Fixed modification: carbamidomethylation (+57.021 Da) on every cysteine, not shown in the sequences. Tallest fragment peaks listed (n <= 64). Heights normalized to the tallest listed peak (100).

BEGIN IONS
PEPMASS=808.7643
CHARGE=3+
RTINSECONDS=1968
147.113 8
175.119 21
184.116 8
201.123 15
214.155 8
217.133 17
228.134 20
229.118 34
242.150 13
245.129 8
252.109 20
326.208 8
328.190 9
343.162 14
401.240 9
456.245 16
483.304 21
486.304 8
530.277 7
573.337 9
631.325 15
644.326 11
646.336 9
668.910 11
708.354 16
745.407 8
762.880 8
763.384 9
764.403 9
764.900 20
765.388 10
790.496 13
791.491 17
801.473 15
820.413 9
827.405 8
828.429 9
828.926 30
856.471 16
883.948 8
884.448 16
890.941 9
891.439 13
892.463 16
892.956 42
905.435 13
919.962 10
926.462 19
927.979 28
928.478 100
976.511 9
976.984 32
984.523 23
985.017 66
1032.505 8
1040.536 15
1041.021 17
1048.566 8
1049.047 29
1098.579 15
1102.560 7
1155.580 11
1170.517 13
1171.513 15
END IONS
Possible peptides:
#1 IDVQLAQQLQN[+0.9840]QQDSRGNIVR (0.70)
#2 IDVQLAQQLQNQQ[+0.9840]DSRGNIVR (0.10)
#3 IDVQLAQQLQNQ[+0.9840]QDSRGNIVR (0.10)
Neutral mass: 2423.271 Da
Peaks accounted for, taking the likeliest candidate:
175.119  y1
801.473  y7
401.240  y7(2+)
644.326  y11(2+)
708.354  y12(2+)
764.900  y13(2+)
828.926  y14(2+)
892.956  y15(2+)
928.478  y16(2+)
985.017  y17(2+)
1049.047  y18(2+)
1098.579  y19(2+)
229.118  b2
328.190  b3
456.245  b4
483.304  y4-18
1155.580  y10-17
820.413  y14-17(2+)
883.948  y15-18(2+)
884.448  y15-17(2+)
919.962  y16-17(2+)
976.511  y17-17(2+)
1040.536  y18-17(2+)
201.123  a2
214.155  internal QL-28
228.134  internal VQ
242.150  internal QL
343.162  internal DVQ

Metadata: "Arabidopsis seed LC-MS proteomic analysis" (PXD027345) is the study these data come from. The specimen is from Arabidopsis thaliana. Experimental condition: strain: Columbia-0; material: germinating seeds; genotype: wild type; extract: total protein, chloroform/methanol precipitation, tryptic digest. The peptides come from proteins digested with trypsin. Acquisition: HCD on Q Exactive HF.